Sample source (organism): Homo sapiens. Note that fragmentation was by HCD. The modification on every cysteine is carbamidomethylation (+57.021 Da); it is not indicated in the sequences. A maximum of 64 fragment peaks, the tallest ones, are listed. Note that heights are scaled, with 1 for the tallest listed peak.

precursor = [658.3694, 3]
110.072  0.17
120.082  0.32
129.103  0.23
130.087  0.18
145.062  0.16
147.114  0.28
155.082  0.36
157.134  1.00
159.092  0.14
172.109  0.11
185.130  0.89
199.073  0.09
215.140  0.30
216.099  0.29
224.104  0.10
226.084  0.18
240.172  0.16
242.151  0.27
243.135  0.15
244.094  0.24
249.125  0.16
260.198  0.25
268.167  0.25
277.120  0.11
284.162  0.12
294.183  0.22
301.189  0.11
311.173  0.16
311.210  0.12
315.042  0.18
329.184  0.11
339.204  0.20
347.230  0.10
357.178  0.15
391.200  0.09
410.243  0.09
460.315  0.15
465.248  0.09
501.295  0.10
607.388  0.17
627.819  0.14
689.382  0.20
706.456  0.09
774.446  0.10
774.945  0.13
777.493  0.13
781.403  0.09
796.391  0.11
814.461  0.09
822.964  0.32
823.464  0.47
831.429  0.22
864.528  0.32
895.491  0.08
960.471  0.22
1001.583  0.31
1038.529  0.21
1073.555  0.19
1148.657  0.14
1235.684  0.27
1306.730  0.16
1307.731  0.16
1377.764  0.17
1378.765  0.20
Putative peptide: LAGSPGIAASFHSAVFSLLK
Estimated probability: 99%
Mods: none; Explained intensity: 67%; Backbone bonds with an ion: 15 of 19; From protein: Inhibin beta E chain (INHBE, P58166); Measured neutral mass: 1972.086 Da; Order taken from the database: L1-A2, P5-I7, S17-L18
Explained peaks: 147.11 y1 | 260.20 y2 | 460.32 y4 | 607.39 y5 | 706.46 y6 | 777.49 y7 | 864.53 y8 | 1001.58 y9 | 501.30 y9²⁺ | 1148.66 y10 | 1235.68 y11 | 1306.73 y12 | 1377.76 y13 | 689.38 y13²⁺ | 822.96 y16²⁺ | 185.13 b2 | 242.15 b3 | 329.18 b4 | 129.10 y1-H2O | 130.09 y1-NH3 | 311.17 b4-H2O | 465.25 b6-H2O | 157.13 a2 | 301.19 a4 | 145.06 int GS | 155.08 int PG | 216.10 int AGS | 268.17 int PGI | 339.20 int PGIA | 410.24 int PGIAA | 110.07 immonium H | 120.08 immonium F | 823.46 y16²⁺ 13C | 1307.73 y12 13C | 1378.77 y13 13C